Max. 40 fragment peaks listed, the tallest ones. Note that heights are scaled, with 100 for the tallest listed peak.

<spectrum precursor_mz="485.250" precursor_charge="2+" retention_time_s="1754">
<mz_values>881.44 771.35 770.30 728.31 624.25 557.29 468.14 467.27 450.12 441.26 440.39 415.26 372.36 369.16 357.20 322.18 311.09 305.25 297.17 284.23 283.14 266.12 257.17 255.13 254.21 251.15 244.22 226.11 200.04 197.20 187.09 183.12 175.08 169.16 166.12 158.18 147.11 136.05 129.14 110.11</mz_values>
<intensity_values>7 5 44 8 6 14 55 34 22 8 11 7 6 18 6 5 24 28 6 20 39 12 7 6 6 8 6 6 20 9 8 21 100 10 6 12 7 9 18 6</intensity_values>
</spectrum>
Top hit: AQGGVAAMHK [confident, 99%]
Mods: none
Molecular formula: C40H68N14O12S
Calculated mass: 968.4862 Da
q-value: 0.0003
Interpreted peaks: y1+ at 147.11, y3+ at 415.26, y5+ at 557.29, y7++ at 357.20, y8+ at 770.30, y9++ at 450.12, b2+ at 200.04, b3+ at 257.17, y1-H2O+ at 129.14, y2-H2O+ at 266.12, y4-H2O+ at 468.14, y9-NH3+ at 881.44, b2-NH3+ at 183.12, b4-NH3+ at 297.17, b6-NH3+ at 467.27, immonium H at 110.11, y8+ isotope at 771.35

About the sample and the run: The sample material stems from Salmonella phage SPN3US. Recorded for this sample: material: cells; medium: M9CA medium with glucose. Proteins were subjected to digestion with trypsin. The mass spectrometer used for acquisition was Orbitrap Fusion Lumos. Fragment m/z values are accurate only to about 0.5.